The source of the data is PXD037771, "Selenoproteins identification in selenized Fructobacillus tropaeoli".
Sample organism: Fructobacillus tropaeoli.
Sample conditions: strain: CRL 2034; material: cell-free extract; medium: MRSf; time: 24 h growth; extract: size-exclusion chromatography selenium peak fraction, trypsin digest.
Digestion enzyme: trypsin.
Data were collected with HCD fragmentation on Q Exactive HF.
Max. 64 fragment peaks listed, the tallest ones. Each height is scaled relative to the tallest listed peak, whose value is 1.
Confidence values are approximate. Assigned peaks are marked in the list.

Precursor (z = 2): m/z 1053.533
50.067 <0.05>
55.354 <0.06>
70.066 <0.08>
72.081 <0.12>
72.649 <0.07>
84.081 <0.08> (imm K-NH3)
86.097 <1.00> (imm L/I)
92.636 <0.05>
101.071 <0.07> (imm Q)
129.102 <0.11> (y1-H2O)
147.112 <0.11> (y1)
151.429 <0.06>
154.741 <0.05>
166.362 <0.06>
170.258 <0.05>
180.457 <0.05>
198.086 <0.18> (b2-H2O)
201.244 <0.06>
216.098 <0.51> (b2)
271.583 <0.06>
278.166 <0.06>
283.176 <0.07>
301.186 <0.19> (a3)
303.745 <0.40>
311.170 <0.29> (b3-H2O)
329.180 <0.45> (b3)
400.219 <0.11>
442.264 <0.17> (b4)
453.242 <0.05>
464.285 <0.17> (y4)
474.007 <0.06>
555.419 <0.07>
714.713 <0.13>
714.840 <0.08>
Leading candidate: NTLIAATYEFFNQEGFIK, 90%
Modified residues: none | Molecular formula: C99H144N22O29 | Calculated mass: 2105.0470 Da | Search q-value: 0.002 | Precursor neutral mass: 2105.051 Da